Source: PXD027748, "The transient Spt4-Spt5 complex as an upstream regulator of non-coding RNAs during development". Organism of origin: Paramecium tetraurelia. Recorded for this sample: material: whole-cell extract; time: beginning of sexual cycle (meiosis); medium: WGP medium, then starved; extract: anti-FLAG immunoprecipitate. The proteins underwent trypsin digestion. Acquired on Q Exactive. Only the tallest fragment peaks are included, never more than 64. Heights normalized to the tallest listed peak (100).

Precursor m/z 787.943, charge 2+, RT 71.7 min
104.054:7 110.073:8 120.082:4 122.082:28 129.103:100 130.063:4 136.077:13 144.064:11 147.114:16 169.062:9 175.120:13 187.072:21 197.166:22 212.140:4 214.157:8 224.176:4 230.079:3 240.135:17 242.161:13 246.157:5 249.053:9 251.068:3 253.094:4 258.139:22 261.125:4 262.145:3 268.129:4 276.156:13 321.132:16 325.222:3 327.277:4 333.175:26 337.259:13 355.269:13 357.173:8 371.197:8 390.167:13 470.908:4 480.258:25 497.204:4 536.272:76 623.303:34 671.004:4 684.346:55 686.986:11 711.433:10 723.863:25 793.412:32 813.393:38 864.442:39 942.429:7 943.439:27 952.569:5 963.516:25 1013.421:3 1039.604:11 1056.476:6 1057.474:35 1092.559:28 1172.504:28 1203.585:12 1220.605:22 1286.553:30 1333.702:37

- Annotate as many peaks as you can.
  129.103 is y1-H2O, 136.077 is Y immonium, 147.114 is y1, 224.176 is b2-H2O, 276.156 is y2, 327.277 is a3, 337.259 is b3-H2O, 355.269 is b3, 390.167 is internal PYE, 536.272 is y4, 623.303 is y5, 711.433 is b6, 793.412 is y7, 864.442 is y8, 952.569 is b9, 963.516 is y9, 1039.604 is b10, 1092.559 is y10, 1203.585 is y11-NH3, 1220.605 is y11, 1333.702 is y12

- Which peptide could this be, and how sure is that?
  KIIQEVAGLSPYEK
Chance of being right: 99%

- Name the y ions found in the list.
  y1, y2, y4, y5, y7, y8, y9, y10, y11 and y12.

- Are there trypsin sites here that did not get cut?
  Cleavage was missed after K1, for a total of 1.

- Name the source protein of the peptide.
  60S ribosomal protein L36 (GSPATT00002513001, A0DPZ7), residues 44 to 57 (not unique: other genes encoding it, 1).

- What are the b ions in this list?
  b3, b6, b9 and b10.